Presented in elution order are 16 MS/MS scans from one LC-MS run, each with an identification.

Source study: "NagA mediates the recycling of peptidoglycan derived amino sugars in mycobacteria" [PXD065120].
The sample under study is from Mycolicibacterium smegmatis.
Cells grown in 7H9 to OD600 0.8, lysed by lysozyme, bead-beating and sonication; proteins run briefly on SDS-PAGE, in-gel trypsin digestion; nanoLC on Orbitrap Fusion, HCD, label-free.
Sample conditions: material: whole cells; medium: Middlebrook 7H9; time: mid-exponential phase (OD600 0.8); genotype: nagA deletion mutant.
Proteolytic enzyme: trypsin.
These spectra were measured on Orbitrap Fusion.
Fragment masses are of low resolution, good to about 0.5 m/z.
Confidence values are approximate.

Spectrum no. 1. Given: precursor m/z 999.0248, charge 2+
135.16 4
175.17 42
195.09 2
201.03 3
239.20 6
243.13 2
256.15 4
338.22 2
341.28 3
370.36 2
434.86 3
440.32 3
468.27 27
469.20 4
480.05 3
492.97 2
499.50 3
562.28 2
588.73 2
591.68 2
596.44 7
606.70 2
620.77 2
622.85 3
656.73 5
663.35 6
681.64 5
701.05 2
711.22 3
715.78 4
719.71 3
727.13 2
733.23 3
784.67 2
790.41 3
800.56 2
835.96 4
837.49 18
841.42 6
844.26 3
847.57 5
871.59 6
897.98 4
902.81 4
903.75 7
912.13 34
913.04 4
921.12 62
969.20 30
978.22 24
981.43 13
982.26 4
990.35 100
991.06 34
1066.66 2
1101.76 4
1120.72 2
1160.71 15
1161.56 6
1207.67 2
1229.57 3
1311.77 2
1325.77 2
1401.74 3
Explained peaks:
175.17	y1 +R
499.50	y4 +PAR
837.49	y8
1207.67	y12
871.59	y17^2
256.15	b2 +VR
468.27	b4 +PD
733.23	b6 +QH
790.41	b7 +G
1160.71	b11
912.13	b18^2
239.20	b2-NH3
440.32	a4
990.35	parent-H2O^2
469.20	b4 isotope
1161.56	b11 isotope
Peptide call: VRPDQHGPSADVAAPPARR [very high]
Precursor neutral mass: 1996.035 Da

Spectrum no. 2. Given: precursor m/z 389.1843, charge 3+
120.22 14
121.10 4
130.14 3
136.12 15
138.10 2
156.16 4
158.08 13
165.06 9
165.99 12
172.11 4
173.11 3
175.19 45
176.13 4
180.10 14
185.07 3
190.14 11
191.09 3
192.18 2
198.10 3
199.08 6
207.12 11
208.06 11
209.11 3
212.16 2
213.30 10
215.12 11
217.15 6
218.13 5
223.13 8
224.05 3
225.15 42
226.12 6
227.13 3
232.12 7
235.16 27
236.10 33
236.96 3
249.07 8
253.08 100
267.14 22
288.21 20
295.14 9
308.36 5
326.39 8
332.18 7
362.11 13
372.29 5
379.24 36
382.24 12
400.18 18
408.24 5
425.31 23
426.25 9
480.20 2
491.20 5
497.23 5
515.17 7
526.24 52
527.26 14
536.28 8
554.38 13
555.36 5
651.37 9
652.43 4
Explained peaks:
175.19	y1 +R
288.21	y2 +L
425.31	y3 +H
213.30	y3^2
554.38	y4 +E
651.37	y5 +P
326.39	y5^2
526.24	y8^2 +HFD
253.08	b2 +DH
400.18	b3 +F
515.17	b4 +D
158.08	y1-NH3
408.24	y3-NH3
235.16	b2-H2O
382.24	b3-H2O
497.23	b4-H2O
225.15	a2
372.29	a3
120.22	Imm-F
426.25	y3 isotope
555.36	y4 isotope
652.43	y5 isotope
Peptide call: DHFDPEHLR [very high]
Precursor neutral mass: 1164.531 Da

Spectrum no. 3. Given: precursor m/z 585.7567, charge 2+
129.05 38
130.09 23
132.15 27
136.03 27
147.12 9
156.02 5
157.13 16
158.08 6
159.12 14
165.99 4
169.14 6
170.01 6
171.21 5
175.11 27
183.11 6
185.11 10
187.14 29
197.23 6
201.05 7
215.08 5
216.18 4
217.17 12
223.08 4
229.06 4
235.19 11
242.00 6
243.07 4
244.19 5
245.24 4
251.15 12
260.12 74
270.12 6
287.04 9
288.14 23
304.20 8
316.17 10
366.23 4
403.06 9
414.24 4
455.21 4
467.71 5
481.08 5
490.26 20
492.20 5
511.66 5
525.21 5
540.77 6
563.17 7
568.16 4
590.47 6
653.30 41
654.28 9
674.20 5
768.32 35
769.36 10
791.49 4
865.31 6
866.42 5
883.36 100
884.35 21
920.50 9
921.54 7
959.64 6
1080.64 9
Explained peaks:
175.11	y1 +R
304.20	y2 +E
490.26	y4 +SV
653.30	y5 +Y
768.32	y6 +D
883.36	y7 +D
288.14	b2 +TW
403.06	b3 +D
157.13	y1-H2O
287.04	y2-NH3
865.31	y7-H2O
270.12	b2-H2O
260.12	a2
136.03	Imm-Y
159.12	Imm-W
654.28	y5 isotope
769.36	y6 isotope
884.35	y7 isotope
Peptide call: TWDDYSVER [very high]
Precursor neutral mass: 1169.499 Da

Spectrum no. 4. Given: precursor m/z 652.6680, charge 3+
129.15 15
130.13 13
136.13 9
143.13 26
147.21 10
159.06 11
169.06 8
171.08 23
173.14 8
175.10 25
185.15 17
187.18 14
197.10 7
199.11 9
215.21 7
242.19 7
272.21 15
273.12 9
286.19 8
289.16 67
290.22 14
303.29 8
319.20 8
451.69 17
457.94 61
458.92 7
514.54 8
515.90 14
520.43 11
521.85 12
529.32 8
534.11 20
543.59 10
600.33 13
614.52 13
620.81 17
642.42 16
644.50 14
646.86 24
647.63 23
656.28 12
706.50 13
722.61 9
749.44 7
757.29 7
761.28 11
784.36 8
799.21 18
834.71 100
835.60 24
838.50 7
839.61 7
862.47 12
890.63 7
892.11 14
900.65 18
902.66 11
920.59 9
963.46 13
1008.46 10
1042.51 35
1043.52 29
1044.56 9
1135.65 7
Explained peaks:
175.10	y1 +R
289.16	y2 +N
457.94	y8^2
722.61	y13^2
534.11	y14^3 +R
171.08	b2 +VA
242.19	b3 +A
757.29	b7
1042.51	b10 +VAD
521.85	b10^2
834.71	b16^2
784.36	y7-NH3
838.50	b8-H2O
143.13	a2
646.86	parent-H2O^3
1043.52	b10 isotope
Peptide call: VAADRDEVADILAGRDNR [high]
Precursor neutral mass: 1954.982 Da

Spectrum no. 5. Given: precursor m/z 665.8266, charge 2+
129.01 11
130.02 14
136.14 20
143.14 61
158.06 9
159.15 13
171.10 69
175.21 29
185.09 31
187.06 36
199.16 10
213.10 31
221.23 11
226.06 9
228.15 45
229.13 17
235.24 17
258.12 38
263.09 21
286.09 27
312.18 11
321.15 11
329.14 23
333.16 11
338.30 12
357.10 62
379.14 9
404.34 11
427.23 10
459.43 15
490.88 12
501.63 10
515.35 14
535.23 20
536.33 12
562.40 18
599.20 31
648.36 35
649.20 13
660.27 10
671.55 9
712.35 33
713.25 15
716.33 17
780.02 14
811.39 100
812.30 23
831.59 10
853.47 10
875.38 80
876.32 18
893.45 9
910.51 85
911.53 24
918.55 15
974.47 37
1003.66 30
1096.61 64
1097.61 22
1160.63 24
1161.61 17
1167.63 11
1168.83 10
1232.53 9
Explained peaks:
175.21	y1 +R
338.30	y2 +Y
599.20	y4 +NM[Oxidation]
712.35	y5 +L
875.38	y6 +Y
974.47	y7 +V
1160.63	y9 +GE
171.10	b2 +VA
228.15	b3 +G
357.10	b4 +E
158.06	y1-NH3
321.15	y2-NH3
143.14	a2
329.14	a4
136.14	Imm-Y
713.25	y5 isotope
876.32	y6 isotope
1161.61	y9 isotope
Peptide call: VAGEVYLNM[Oxidation]YR [very high]
Precursor neutral mass: 1329.639 Da

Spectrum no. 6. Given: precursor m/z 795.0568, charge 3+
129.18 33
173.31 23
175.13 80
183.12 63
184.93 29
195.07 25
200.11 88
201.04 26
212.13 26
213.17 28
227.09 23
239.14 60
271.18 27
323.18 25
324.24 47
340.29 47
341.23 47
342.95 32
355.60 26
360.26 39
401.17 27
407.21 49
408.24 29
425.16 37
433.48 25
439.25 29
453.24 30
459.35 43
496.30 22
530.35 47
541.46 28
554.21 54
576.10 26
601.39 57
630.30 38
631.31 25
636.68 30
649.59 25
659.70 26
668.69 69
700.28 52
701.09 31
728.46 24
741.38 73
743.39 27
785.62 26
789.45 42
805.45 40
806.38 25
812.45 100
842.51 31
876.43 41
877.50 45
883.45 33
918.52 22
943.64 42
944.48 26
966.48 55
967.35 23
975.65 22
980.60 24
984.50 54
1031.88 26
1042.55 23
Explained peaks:
175.13	y1 +R
360.26	y3 +GQ
459.35	y4 +V
530.35	y5 +A
601.39	y6 +A
805.45	y8 +GM[Oxidation]
876.43	y9 +A
975.65	y10 +V
700.28	y14^2
239.14	b2 +TH
340.29	b3 +T
439.25	b4 +V
554.21	b5 +D
883.45	b8 +LTD
984.50	b9 +T
541.46	b10^2 +P
966.48	b9-H2O
918.52	b18-H2O^2
806.38	y8 isotope
967.35	b9-H2O isotope
Peptide call: THTVDLTDTPPETVAGM[Oxidation]AAVGQR [very high]
Precursor neutral mass: 2382.149 Da

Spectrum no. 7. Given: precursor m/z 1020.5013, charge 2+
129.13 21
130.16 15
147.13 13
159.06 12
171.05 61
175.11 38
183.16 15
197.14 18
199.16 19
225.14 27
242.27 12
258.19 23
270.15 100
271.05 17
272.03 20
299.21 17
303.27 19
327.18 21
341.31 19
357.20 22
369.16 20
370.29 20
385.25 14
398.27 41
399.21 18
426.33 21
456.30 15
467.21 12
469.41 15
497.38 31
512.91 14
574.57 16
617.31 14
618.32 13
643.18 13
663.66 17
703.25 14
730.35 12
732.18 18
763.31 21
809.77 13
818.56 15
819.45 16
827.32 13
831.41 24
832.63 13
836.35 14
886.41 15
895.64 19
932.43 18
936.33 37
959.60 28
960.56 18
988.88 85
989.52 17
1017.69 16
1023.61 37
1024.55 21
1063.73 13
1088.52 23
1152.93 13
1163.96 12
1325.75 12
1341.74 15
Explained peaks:
147.13	y1 +K
303.27	y2 +R
827.32	y6
1023.61	y8 +PV
836.35	y14^2
171.05	b2 +GL
270.15	b3 +V
369.16	b4 +V
456.30	b5 +S
129.13	y1-H2O
398.27	y3-H2O
242.27	a3
341.31	a4
1024.55	y8 isotope
Peptide call: GLVVSSDDDEPVTM[Oxidation]YLRK [very high]
Precursor neutral mass: 2038.988 Da

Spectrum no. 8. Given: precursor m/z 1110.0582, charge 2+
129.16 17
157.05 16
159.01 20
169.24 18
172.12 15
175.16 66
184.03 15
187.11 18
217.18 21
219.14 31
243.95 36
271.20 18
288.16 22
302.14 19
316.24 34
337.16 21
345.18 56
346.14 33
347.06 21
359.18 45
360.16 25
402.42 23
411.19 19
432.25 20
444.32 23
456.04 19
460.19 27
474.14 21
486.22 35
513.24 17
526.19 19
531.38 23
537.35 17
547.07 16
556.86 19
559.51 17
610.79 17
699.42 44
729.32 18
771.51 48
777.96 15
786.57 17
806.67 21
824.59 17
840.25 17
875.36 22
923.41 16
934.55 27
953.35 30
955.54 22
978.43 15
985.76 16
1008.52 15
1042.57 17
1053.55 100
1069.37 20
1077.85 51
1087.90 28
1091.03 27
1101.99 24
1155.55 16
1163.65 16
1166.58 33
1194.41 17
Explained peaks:
175.16	y1 +R
288.16	y2 +L
359.18	y3 +A
460.19	y4 +T
1053.55	y10
1166.58	y11 +I
786.57	y14^2 +EEF
157.05	y1-H2O
271.20	y2-NH3
316.24	b3-H2O
219.14	a2
Peptide call: VFSVNTEEFIGENGHVTALR [high]
Precursor neutral mass: 2218.102 Da

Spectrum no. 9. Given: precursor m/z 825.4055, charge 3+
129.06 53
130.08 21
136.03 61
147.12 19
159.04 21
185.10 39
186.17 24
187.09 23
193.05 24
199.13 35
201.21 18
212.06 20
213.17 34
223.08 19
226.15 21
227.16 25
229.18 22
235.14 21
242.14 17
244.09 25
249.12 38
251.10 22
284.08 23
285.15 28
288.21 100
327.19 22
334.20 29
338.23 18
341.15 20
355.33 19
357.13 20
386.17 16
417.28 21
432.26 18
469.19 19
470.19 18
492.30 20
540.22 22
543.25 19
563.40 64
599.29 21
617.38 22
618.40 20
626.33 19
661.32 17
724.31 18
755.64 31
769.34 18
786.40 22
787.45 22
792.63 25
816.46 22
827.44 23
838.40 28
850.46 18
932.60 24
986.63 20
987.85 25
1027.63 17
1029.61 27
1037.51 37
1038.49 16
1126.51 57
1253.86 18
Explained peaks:
288.21	y2 +LR
540.22	y4 +HD
563.40	y9^2
334.20	b3 +YIG
1037.51	b10
386.17	y3-NH3
1027.63	b20-H2O^2
249.12	a2
136.03	Imm-Y
1038.49	b10 isotope
Peptide call: YIGVM[Oxidation]ADAAEIAGAPPEYVHDLR [high]
Precursor neutral mass: 2473.195 Da

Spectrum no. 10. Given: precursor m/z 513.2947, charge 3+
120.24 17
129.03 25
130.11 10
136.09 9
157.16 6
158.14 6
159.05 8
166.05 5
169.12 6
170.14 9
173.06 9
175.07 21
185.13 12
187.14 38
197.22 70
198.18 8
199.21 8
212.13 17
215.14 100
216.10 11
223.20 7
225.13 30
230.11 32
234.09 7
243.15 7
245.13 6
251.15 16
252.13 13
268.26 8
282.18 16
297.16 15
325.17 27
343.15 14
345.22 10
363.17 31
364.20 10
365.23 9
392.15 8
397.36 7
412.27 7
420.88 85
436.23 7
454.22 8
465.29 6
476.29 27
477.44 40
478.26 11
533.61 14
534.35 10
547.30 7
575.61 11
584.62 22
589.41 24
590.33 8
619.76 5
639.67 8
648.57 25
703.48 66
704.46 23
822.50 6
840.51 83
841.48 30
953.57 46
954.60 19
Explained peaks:
175.07	y1 +R
363.17	y3 +TS
476.29	y4 +I
589.41	y5 +L
703.48	y6 +N
840.51	y7 +H
420.88	y7^2
953.57	y8 +I
477.44	y8^2
584.62	y10^2 +TI
619.76	y11^2 +A
648.57	y12^2 +G
243.15	b2 +EI
157.16	y1-H2O
245.13	y2-NH3
345.22	y3-H2O
822.50	y7-H2O
225.13	b2-H2O
282.18	b3-H2O
454.22	b5-H2O
215.14	a2
364.20	y3 isotope
590.33	y5 isotope
704.46	y6 isotope
841.48	y7 isotope
954.60	y8 isotope
Peptide call: EIGATIIHNLITSR [very high]
Precursor neutral mass: 1536.862 Da

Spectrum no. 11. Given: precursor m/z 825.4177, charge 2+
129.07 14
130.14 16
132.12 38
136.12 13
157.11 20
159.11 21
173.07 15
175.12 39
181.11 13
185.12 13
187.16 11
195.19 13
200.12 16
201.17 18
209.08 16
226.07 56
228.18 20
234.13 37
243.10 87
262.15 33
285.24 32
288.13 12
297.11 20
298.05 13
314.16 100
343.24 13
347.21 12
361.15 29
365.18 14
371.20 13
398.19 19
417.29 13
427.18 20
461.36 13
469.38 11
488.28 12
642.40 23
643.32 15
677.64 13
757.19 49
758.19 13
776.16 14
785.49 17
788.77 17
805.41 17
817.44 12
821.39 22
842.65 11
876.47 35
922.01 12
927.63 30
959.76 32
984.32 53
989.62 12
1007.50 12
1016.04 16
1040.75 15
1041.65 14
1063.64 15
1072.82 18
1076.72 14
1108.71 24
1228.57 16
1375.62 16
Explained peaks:
461.36	y5
805.41	y8 +TQD
876.47	y9 +A
989.62	y10 +L
262.15	b2 +NF
361.15	b3 +V
129.07	y1-H2O
130.14	y1-NH3
200.12	y2-H2O
201.17	y2-NH3
343.24	b3-H2O
234.13	a2
159.11	Imm-W
Peptide call: NFVNWLATQDATAAK [high]
Precursor neutral mass: 1648.821 Da

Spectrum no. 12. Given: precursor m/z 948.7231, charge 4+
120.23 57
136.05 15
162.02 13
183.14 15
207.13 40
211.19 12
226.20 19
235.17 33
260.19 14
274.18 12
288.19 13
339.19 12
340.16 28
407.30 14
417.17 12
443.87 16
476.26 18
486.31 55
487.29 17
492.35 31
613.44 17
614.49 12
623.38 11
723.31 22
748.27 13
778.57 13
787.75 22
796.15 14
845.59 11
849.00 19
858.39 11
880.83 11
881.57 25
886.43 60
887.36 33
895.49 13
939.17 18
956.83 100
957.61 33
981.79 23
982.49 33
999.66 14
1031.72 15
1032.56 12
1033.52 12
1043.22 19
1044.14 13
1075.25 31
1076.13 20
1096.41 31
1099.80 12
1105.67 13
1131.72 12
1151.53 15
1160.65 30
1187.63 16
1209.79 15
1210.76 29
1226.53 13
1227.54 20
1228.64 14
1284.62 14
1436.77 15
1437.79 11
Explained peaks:
260.19	y2 +LK
486.31	y4 +PE
623.38	y5 +H
1436.77	y13
787.75	y14^2 +H
956.83	y17^2 +PQI
1209.79	y21^2
235.17	b2 +FS
886.43	b9
443.87	b9^2
999.66	b10 +L
1227.54	b12 +VE
274.18	b3-H2O
207.13	a2
858.39	a9
120.23	Imm-F
136.05	Imm-Y
487.29	y4 isotope
887.36	b9 isotope
1228.64	b12 isotope
1437.79	y13 isotope
Peptide call: FSGTSPDGHLVEFVEYDPQIHPFLVGTQAHPELK [high]
Precursor neutral mass: 3790.863 Da

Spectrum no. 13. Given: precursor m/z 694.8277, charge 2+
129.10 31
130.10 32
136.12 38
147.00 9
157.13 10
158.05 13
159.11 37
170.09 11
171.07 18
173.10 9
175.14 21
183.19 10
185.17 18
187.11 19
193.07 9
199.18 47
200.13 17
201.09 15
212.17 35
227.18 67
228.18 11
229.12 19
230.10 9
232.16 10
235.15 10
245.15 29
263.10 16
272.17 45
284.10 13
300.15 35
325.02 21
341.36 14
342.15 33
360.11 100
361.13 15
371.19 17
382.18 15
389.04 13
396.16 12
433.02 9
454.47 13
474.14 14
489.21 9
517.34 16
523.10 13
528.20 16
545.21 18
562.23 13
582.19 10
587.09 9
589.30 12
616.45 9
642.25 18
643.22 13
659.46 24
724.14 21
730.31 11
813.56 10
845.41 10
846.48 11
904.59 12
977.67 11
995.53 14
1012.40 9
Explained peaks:
263.10	y2 +ED
360.11	y3 +P
474.14	y4 +N
300.15	b2 +WL
371.19	b3 +A
582.19	b5 +PN
245.15	y2-H2O
342.15	y3-H2O
1012.40	b9-NH3
272.17	a2
136.12	Imm-Y
361.13	y3 isotope
Peptide call: WLAPNLGYNPED [very high]
Precursor neutral mass: 1387.641 Da

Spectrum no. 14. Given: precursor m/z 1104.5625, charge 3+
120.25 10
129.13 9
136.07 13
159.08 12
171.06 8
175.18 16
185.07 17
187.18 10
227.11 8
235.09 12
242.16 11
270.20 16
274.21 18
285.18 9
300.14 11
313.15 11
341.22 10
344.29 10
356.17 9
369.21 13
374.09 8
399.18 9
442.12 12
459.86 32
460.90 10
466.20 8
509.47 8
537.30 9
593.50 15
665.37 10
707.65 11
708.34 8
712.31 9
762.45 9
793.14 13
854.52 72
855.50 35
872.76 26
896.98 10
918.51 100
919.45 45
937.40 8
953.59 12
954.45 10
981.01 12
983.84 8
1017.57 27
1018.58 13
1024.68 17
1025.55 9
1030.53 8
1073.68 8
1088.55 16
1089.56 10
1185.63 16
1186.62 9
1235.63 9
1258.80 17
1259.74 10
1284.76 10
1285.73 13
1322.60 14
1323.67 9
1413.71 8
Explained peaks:
175.18	y1 +R
274.21	y2 +V
918.51	y8
459.86	y8^2
1017.57	y9 +V
509.47	y9^2
1088.55	y10 +A
1235.63	y11 +F
1322.60	y12 +S
270.20	b3 +VGL
369.21	b4 +V
1185.63	b11
593.50	b11^2
1284.76	b12 +V
1413.71	b13 +E
707.65	b13^2
872.76	b17^2
466.20	b5-NH3
537.30	b6-NH3
762.45	b15-H2O^2
129.13	a2
242.16	a3
341.22	a4
919.45	y8 isotope
1018.58	y9 isotope
1089.56	y10 isotope
1186.62	b11 isotope
1323.67	y12 isotope
Peptide call: VGLVNAVNRFDVEAGSDFVSFAVPTIM[Oxidation]GEVR [high]
Precursor neutral mass: 3310.666 Da

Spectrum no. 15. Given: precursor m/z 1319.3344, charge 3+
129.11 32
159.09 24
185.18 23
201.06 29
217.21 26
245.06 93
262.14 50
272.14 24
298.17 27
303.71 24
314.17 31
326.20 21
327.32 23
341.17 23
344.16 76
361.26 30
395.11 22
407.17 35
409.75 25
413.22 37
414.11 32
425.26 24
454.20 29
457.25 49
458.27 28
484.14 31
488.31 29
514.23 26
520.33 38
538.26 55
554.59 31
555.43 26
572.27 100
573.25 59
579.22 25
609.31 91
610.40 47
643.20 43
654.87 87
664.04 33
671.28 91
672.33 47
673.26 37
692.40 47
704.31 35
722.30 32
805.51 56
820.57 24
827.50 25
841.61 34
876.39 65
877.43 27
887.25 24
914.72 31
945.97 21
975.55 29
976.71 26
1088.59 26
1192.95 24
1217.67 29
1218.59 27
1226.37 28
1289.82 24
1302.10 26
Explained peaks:
262.14	y2 +DK
361.26	y3 +V
692.40	y6 +TET
805.51	y7 +L
876.39	y8 +A
975.55	y9 +V
488.31	y9^2
1088.59	y10 +L
1217.67	y11 +E
609.31	y11^2
572.27	b5
671.28	b6 +V
664.04	b13^2
129.11	y1-H2O
159.09	Imm-W
672.33	b6 isotope
877.43	y8 isotope
1218.59	y11 isotope
Peptide call: SM[Oxidation]SLHVPAETGVTVPFVIDWEGVEAAELVALTETVDK [high]
Precursor neutral mass: 3954.981 Da

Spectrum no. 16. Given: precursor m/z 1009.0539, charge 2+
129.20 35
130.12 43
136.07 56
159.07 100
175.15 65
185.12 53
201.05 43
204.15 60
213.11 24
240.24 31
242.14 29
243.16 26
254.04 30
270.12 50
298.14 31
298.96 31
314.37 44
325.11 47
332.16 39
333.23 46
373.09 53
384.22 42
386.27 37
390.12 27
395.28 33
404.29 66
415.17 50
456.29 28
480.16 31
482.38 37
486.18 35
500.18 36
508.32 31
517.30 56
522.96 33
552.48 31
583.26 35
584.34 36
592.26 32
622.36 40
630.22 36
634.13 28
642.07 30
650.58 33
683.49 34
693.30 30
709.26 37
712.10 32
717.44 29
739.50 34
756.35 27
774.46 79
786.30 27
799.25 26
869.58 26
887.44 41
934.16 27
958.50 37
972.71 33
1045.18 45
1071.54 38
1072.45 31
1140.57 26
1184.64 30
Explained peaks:
204.15	y2 +GK
333.23	y3 +E
404.29	y4 +A
517.30	y5 +I
717.44	y7 +SL
774.46	y8 +G
887.44	y9 +L
958.50	y10 +A
1071.54	y11 +L
1184.64	y12 +L
415.17	b3 +IDW
486.18	b4 +A
756.35	y8-H2O
869.58	y9-H2O
201.05	a2
159.07	Imm-W
1072.45	y11 isotope
Peptide call: IDWAFAELLALGSLIAEGK [very high]
Precursor neutral mass: 2016.093 Da